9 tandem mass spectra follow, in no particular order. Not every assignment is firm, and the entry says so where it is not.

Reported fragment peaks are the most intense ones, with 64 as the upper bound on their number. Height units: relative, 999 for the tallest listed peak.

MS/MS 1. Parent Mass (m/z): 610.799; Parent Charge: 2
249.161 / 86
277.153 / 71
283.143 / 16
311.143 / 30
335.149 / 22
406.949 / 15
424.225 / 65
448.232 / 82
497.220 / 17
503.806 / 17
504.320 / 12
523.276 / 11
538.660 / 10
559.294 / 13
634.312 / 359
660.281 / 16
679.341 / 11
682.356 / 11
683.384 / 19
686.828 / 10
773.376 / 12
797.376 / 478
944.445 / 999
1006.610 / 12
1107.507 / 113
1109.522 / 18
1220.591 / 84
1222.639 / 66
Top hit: IYFYWIC[Carbamidomethyl]R (confidence 50%); or IYFYWLC[Carbamidomethyl]R (confidence 50%)
The I/L forms fit the peaks equally well.
Fragment annotation (top candidate): y2+ 335.149, y3+ 448.232, y4+ 634.312, y5+ 797.376, y6+ 944.445, y7+ 1107.507, b2+ 277.153, b3+ 424.225, a2+ 249.161, precursor+ 1220.591, internal FYW 497.220, internal YFYW 660.281

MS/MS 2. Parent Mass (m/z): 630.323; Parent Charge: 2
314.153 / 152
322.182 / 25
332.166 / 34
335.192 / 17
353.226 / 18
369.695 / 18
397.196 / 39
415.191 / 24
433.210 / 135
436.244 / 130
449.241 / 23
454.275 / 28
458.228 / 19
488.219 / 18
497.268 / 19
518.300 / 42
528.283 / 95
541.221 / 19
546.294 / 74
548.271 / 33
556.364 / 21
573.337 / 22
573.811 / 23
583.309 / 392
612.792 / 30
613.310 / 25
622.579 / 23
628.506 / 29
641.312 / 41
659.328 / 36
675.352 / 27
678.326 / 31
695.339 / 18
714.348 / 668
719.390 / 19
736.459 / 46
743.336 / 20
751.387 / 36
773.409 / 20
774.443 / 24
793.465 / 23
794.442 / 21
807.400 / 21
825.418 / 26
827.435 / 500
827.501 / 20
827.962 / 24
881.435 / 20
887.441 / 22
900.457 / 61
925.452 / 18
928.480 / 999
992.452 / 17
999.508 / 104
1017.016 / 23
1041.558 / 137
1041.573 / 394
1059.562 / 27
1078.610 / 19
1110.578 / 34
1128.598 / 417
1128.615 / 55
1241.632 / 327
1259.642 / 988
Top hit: MSLTLMFTTSK (confidence 99%)
Fragment annotation: y3+ 335.192, y4+ 436.244, y5+ 583.309, y6+ 714.348, y7+ 827.435, y8+ 928.480, y9+ 1041.558, y10+ 1128.598, b3+ 332.166, b4+ 433.210, b5+ 546.294, b8+ 925.452, y10-H2O+ 1110.578, b3-H2O+ 314.153, b5-H2O+ 528.283, b6-H2O+ 659.328, a5+ 518.300, precursor+ 1259.642

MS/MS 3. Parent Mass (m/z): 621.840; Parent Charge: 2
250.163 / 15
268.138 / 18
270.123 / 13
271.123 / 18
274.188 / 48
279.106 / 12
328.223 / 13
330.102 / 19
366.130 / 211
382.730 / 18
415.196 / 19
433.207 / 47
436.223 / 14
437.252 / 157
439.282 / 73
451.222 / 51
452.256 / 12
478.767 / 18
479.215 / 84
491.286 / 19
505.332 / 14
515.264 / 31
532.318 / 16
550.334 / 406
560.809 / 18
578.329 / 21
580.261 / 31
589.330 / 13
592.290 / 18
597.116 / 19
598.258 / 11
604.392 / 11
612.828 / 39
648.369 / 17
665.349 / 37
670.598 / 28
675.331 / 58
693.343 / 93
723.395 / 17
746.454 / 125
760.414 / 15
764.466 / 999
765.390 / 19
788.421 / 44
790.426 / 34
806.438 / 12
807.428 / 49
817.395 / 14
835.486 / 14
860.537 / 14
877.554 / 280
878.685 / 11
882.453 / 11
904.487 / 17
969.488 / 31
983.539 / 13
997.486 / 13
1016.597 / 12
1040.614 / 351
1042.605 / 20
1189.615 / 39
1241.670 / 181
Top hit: THRNSPLYVR (confidence 80%)
Fragment annotation: y2+ 274.188, y3+ 437.252, y4+ 550.334, b6+ 693.343, b7+ 806.438, b8+ 969.488, b6-H2O+ 675.331, b7-H2O+ 788.421, a6+ 665.349, precursor-H2O++ 612.828

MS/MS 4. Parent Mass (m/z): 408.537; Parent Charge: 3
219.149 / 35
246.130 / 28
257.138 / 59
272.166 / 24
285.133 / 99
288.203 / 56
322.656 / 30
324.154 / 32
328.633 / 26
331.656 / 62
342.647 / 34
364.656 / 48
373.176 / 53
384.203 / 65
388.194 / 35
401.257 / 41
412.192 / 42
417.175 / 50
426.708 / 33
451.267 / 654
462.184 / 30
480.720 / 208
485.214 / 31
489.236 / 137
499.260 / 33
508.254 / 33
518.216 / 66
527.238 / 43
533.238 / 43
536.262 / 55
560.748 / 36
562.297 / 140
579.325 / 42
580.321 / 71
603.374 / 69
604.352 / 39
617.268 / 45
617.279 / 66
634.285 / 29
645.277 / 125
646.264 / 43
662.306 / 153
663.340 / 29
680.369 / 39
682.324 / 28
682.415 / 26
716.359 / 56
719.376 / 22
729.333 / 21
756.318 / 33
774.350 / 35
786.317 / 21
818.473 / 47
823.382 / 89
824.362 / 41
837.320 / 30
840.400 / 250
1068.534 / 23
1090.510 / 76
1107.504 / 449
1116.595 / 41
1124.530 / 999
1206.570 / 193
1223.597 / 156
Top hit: VFHC[Carbamidomethyl]TQYIR (confidence 99%)
Fragment annotation: y2+ 288.203, y3+ 451.267, y4+ 579.325, y5+ 680.369, y6+ 840.400, y7++ 489.236, y8+ 1124.530, b3+ 384.203, b5+ 645.277, y4-NH3+ 562.297, y5-NH3+ 663.340, y6-NH3+ 823.382, y6-NH3++ 412.192, y7-NH3++ 480.720, y8-NH3+ 1107.504, b6-NH3+ 756.318, a2+ 219.149, precursor+ 1223.597, internal FH-CO 257.138, internal FH 285.133

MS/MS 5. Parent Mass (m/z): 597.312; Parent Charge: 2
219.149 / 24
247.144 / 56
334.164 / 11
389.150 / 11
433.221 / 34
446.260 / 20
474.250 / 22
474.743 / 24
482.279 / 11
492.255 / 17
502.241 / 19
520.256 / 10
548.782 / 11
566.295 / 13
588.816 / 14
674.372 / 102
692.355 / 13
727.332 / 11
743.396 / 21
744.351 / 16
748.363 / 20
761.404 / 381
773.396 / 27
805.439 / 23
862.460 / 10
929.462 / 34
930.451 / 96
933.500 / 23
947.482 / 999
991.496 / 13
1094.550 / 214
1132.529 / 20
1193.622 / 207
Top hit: VFWSDLLEGK (confidence 99%)
Fragment annotation: y4+ 446.260, y6+ 674.372, y7+ 761.404, y8+ 947.482, y8++ 474.250, y9+ 1094.550, b2+ 247.144, b3+ 433.221, b4+ 520.256, b6+ 748.363, y7-H2O+ 743.396, y8-NH3+ 930.451, b4-H2O+ 502.241, a2+ 219.149, precursor+ 1193.622

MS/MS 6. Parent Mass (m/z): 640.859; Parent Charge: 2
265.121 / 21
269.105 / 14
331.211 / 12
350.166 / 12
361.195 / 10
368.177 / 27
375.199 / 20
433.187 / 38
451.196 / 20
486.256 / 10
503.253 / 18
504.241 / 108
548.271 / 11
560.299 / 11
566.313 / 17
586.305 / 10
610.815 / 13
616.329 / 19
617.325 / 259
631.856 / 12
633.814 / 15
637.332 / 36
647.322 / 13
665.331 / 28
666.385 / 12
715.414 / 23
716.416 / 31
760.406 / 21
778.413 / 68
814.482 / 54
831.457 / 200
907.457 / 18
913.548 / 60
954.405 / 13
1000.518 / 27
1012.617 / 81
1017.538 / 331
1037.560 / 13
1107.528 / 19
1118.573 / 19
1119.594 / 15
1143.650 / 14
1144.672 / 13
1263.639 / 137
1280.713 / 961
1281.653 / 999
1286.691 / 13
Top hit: HMVVVVLGDVGR (confidence 90%)
Fragment annotation: y3+ 331.211, y5+ 503.253, y6+ 616.329, y7+ 715.414, y8+ 814.482, y9+ 913.548, y10+ 1012.617, y11+ 1143.650, b2+ 269.105, b3+ 368.177, b5+ 566.313, b3-H2O+ 350.166, precursor-H2O++ 631.856, precursor+ 1280.713

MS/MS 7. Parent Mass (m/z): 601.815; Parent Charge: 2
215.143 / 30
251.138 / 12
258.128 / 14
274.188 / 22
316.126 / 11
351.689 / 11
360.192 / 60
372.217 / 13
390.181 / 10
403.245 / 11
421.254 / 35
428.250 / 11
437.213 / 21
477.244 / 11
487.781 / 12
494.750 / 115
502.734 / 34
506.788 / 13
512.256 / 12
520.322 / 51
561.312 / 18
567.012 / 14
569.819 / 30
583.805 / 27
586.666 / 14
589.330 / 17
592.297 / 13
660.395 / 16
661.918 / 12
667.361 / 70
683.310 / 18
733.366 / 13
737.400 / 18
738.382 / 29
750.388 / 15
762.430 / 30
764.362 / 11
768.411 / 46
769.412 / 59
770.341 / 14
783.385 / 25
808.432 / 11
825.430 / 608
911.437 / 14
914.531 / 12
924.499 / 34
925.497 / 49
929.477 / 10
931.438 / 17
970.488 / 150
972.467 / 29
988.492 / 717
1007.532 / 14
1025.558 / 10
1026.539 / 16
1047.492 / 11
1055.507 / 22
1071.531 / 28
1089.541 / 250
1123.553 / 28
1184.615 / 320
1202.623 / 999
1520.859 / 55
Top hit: LTYGTM[Oxidation]VFVR (confidence 99%)
Fragment annotation: y2+ 274.188, y3+ 421.254, y4+ 520.322, y5+ 667.361, y6+ 768.411, y7+ 825.430, y8+ 988.492, y8++ 494.750, y9+ 1089.541, b2+ 215.143, b6+ 683.310, y3-H2O+ 403.245, y6-H2O+ 750.388, y8-CH4SO+ 924.499, y8-H2O+ 970.488, y9-H2O+ 1071.531, b3-H2O+ 360.192, b7-H2O+ 764.362, b8-H2O+ 911.437, precursor-CH4SO++ 569.819, precursor+ 1202.623

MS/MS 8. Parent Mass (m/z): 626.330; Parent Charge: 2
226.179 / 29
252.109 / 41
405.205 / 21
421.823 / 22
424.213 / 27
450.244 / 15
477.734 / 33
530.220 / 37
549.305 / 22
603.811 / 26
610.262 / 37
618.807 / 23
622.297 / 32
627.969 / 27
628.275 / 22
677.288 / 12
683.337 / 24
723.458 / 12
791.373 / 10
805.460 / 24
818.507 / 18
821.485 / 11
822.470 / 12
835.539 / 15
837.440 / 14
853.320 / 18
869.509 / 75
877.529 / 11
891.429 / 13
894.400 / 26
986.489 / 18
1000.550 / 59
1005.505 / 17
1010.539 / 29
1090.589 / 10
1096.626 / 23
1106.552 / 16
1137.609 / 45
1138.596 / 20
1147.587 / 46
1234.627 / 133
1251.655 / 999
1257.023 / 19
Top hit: NHMFFITITK (confidence 90%)
Fragment annotation: y7+ 869.509, y8+ 1000.550, y9+ 1137.609, b2+ 252.109, b4+ 530.220, b5+ 677.288, b7+ 891.429, b8-H2O+ 986.489, precursor+ 1251.655

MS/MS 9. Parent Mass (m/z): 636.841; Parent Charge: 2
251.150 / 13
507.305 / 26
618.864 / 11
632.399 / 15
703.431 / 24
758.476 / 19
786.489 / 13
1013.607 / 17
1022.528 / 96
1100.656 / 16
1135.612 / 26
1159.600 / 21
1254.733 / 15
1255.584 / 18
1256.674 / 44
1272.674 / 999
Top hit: HLSLLTTMSNR (confidence 60%)
Fragment annotation: y9+ 1022.528, y10+ 1135.612, b2+ 251.150, precursor+ 1272.674

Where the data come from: Sample species: Mus musculus. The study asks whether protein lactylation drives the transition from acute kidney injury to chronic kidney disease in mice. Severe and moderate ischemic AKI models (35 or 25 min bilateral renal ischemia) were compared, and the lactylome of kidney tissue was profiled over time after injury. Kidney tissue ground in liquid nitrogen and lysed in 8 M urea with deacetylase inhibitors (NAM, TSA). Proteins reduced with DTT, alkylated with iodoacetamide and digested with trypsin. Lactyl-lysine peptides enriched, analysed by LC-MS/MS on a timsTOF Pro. The protein sample was treated with trypsin for digestion. The instrument used was timsTOF Pro. Where isotope peaks gave a fragment's charge, it was converted to its singly charged m/z.